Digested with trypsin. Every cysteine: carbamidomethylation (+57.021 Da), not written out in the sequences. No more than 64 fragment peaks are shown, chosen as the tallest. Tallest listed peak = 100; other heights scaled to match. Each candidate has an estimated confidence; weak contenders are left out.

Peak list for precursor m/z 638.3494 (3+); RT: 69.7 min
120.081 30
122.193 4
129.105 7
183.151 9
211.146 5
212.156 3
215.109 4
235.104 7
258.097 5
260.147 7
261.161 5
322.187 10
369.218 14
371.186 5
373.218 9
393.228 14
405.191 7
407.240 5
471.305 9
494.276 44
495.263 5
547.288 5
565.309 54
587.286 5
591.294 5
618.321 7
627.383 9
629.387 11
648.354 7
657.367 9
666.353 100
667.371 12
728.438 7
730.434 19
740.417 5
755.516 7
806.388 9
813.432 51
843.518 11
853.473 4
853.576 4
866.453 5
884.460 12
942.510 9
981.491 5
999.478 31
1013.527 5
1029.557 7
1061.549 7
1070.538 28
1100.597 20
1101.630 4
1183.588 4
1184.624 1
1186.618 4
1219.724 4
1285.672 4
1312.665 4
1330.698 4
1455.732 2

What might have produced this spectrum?
- MKLPIFIADAFTATAFR (0.99)

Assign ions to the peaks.
120.081 [imm. F], 183.151 [int(LP-CO)], 211.146 [int(LP)], 260.147 [b2], 261.161 [int(IF)], 322.187 [y2], 393.228 [y3], 494.276 [y4], 547.288 [y5-H2O], 565.309 [y5], 648.354 [y6-H2O], 666.353 [y6], 730.434 [b6], 813.432 [y7], 843.518 [b7], 866.453 [y8-H2O], 884.460 [y8], 981.491 [y9-H2O], 999.478 [y9], 1070.538 [y10], 1100.597 [b10], 1183.588 [y11], 1312.665 [y12-H2O], 1330.698 [y12]

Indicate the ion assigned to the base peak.
The peak at m/z 666.353 comes from y6, that is, the last 6 residues (TATAFR), charge 1+.

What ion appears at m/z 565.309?
Assignment for m/z 565.309: y5, i.e. the last 5 residues (ATAFR), charge 1+.

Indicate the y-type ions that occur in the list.
y2, y3, y4, y5, y6, y7, y8, y9, y10, y11 and y12.

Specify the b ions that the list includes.
b2, b6, b7 and b10.